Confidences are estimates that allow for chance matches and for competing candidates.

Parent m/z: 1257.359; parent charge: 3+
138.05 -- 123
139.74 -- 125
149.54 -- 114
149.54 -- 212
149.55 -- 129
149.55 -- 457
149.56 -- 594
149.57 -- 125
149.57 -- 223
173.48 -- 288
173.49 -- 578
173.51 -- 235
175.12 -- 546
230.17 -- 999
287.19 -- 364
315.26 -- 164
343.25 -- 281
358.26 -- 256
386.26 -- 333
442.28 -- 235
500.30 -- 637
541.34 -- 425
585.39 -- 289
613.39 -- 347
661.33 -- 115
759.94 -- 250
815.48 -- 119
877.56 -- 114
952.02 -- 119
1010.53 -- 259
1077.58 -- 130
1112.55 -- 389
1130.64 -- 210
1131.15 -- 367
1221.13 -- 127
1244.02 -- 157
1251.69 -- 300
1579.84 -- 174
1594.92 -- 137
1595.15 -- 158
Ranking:
* [TMT6plex]-GVNIGGAGSYIYEK[TMT6plex]PSAERPQVTGPIEVPVAR, 90%
Modified residues: a TMT 6/10/11-plex tag on the N-terminus and a TMT 6/10/11-plex tag on K14 | Formula: C163[13C]8H275N43[15N]2O50 | Intensity explained: 46% | Backbone bonds with an ion: 9 of 31 | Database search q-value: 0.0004 | Measured neutral mass: 3769.055 Da | Residues whose order the peaks leave open: G5-K14, P15-E18, R19-E27, P29-A31
Peak identities: 175.12 y1 | 230.17 whole tag | 287.19 b1 | 358.26 a2 | 386.26 b2 | 442.28 y4 | 500.30 b3 | 541.34 y5 | 585.39 a4 | 613.39 b4 | 759.94 y14^2 | 952.02 y18^2 | 1251.69 precursor-NH3^3

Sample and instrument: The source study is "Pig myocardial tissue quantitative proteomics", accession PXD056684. The origin of the sample is Sus scrofa domesticus. Sample details: strain: Large White; material: myocardial tissue. Digested with trypsin. Mass spectrometer: Orbitrap Fusion. Fragmentation method: HCD.